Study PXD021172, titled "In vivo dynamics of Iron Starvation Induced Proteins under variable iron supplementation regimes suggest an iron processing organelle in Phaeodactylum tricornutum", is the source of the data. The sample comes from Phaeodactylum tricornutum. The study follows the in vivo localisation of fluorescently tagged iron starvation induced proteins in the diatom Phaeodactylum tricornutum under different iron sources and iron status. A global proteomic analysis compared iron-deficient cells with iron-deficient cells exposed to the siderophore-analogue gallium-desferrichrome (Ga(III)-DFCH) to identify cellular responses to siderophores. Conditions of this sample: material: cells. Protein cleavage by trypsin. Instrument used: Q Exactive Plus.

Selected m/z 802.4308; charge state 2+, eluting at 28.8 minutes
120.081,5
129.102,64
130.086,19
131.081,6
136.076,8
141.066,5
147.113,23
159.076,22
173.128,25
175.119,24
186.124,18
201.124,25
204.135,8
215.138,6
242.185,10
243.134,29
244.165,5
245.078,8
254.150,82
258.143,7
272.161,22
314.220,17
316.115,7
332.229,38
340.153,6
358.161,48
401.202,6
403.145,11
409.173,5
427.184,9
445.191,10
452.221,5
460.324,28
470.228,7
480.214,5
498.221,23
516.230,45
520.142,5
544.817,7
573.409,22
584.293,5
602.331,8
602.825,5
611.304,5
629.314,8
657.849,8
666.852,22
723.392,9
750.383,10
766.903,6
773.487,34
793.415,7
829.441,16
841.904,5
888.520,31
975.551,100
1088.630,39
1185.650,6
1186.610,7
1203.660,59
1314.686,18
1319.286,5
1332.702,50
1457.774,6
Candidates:
* ASIEDLSDAELKGKK (0.99)
Modified residues: none
Elemental formula: C68H118N18O26
Precursor error: +0.4 ppm
Share of listed intensity explained: 87%
Cleavages seen: 12 of 14
Protein match: Phosphoglycerate kinase (PGK1, Q9M7P7)
Protein positions: 44-58
Observed mass: 1602.847 Da
Order not shown by the fragments: A9-E10, G13-K14
Peak annotations: y9 at 975.55 | b3-H2O at 254.15 | y1-H2O at 129.10 | y11 at 1203.66 | y12 at 1332.70 | internal-IED at 358.16 | b5 at 516.23 | y10 at 1088.63 | y3 at 332.23 | y7 at 773.49 | y8 at 888.52 | internal-IE at 243.13 | y4 at 460.32 | internal-SI-CO at 173.13 | internal-SI at 201.12 | b5-H2O at 498.22 | y1 at 147.11 | b2 at 159.08 | y12++ at 666.85 | y5 at 573.41 | b3 at 272.16 | y1-NH3 at 130.09 | y12-H2O at 1314.69 | internal-KG at 186.12 | y3-H2O at 314.22 | internal-SDAE at 403.15 | internal-SIED at 445.19 | internal-LK at 242.19 | y13++ at 723.39 | y11++ at 602.33 | y12-H2O++ at 657.85 | b6 at 629.31 | internal-ED at 245.08 | internal-DAE at 316.12 | y10++ at 544.82 | y11-H2O at 1185.65 | internal-IE-CO at 215.14 | y14++ at 766.90 | b4 at 401.20 | a2 at 131.08 | internal-IED-H2O at 340.15 | b6-H2O at 611.30 | a3 at 244.17 | b2-H2O at 141.07